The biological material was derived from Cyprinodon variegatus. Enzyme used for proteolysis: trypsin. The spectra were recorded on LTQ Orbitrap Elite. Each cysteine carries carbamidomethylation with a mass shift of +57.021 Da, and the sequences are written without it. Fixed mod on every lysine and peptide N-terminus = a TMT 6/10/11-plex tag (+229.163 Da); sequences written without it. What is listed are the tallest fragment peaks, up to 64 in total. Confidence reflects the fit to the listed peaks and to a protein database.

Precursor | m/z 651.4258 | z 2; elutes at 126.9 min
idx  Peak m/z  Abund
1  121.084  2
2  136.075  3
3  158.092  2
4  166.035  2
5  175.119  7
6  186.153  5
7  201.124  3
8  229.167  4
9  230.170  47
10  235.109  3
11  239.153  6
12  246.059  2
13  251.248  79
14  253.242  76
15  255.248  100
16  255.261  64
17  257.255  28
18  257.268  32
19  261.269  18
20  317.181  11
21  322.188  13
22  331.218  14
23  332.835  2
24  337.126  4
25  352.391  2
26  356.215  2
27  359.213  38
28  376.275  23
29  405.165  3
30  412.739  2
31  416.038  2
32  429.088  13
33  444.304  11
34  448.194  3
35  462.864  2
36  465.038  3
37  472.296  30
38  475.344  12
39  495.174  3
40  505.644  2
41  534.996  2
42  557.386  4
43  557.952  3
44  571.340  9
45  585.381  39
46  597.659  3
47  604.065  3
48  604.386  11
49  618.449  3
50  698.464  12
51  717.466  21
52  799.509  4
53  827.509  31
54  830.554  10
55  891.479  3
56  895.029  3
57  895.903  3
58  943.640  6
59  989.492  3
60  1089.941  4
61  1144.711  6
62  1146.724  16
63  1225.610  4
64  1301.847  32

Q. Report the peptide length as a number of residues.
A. The peptide has 7 residues.

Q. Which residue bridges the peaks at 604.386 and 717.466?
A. gap=113.080; residue=leucine or isoleucine (L/I); residue mass=113.084

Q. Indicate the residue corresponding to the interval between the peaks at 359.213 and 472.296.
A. The residue mass of leucine or isoleucine (L/I) is 113.084, which matches the gap of 113.083.

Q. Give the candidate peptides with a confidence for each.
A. ELLLEVK - confident

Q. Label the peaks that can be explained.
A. cleaved tag at 230.170, a1 at 331.218, internal-LLE at 356.215, b1 at 359.213, y1 at 376.275, a2 at 444.304, b2 at 472.296, y2 at 475.344, a3 at 557.386, b3 at 585.381, y3 at 604.386, b4 at 698.464, y4 at 717.466, a5 at 799.509, b5 at 827.509, y5 at 830.554, y6 at 943.640, precursor at 1301.847

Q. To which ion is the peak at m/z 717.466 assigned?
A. The peak at m/z 717.466 is y4: the last 4 residues (LEVK), charge 1+.

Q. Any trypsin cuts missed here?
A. Missed sites: 0.